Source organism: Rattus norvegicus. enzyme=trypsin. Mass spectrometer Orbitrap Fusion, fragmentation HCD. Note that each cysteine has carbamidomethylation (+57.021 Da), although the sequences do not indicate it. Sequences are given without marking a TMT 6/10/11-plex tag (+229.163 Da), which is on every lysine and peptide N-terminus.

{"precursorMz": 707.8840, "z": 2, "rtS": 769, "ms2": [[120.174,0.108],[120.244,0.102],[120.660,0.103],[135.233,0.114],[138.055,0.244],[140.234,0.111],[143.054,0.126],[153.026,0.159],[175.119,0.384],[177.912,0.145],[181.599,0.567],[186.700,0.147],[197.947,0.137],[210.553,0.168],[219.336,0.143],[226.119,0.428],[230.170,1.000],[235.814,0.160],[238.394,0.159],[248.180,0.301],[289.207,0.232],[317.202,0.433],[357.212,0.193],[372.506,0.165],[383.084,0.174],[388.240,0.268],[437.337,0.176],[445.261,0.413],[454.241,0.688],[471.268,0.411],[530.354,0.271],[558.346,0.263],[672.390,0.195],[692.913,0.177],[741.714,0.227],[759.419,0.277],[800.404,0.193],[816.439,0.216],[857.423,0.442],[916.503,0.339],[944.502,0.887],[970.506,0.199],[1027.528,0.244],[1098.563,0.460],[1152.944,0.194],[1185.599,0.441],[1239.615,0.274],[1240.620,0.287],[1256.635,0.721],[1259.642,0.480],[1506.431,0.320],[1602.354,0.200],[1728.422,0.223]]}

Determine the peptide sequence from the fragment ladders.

Neutral mass 1413.753 Da (precursor m/z 707.8840, 2+).

y series, reading in from the C-terminus, initial value water plus a proton (19.018):
y1 175.119: +156.101 = R
y(n) 471.268: +296.149 = a gap, left open
y(n) 800.404: +329.136 = a gap, left open
y(n) 857.423: +57.019 = G
y(n) 970.506: +113.083 = L/I
y(n) 1027.528: +57.022 = G
y(n) 1098.563: +71.035 = A
Between the last y ion and the whole peptide (MH+): 316.20 = S with the terminal +229.16

b series from the N-terminal end, starting value H+ (1.007):
b1 317.202: +316.195 = S with the terminal +229.16
b2 388.240: +71.038 = A
b3 445.261: +57.021 = G
b4 558.346: +113.085 = L/I
b(n) 672.390: +114.044 = a mass that would fit N, or G + G
b(n) 759.419: +87.029 = S
b(n) 816.439: +57.020 = G
b(n) 944.502: +128.063 = Q

Across the two ladders, b 672.390 to the complement of y 800.404: 57.03 = G

Sequence with mass gaps: SAGLGGSGQ[296.149 Da]R. Any L could be I.

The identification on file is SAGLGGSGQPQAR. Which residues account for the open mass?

296.149: PQA, 296.148 by calculation
Calculated mass 1413.753 Da; observed 1413.753 Da.

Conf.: confident
Marked peaks:
y(1) 175.119
internal QP 226.119
tag ion 230.170
a(1) 289.207
b(1) 317.202
b(2) 388.240
b(3) 445.261
y(4)-17 454.241
y(4) 471.268
a(4) 530.354
b(4) 558.346
b(6) 672.390
b(7) 759.419
y(8) 800.404
b(8) 816.439
y(9) 857.423
a(9) 916.503
b(9) 944.502
y(10) 970.506
y(11) 1027.528
y(12) 1098.563